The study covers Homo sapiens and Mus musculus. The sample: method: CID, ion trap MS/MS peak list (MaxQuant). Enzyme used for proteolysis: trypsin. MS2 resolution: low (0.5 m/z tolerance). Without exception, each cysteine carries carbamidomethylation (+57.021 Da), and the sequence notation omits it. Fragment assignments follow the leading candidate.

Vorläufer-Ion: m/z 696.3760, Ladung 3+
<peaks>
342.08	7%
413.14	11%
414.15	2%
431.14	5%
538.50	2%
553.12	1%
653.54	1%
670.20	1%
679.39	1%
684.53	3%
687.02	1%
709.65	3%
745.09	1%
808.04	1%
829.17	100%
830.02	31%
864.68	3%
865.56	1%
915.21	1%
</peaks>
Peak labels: y16²⁺ (829.17) | y17²⁺ (864.68) | b4 (431.14) | b3-H2O (342.08) | b4-H2O or y4-NH3 (413.14)
Top hit: KACADVTLAELVSGLEVVGR
Assignment confidence: 90%
Molecular formula: C89H155N25O30S
Theoretical neutral mass: 2086.1092 Da
Error: -1.5 ppm
Share of listed intensity explained: 71%
Cleavages seen: 2 of 19
Source protein: Guanine nucleotide-binding protein G(I)/G(S)/G(T) subunit beta-3 (GNB3, P16520)
Location: 23-42
Organism: Homo sapiens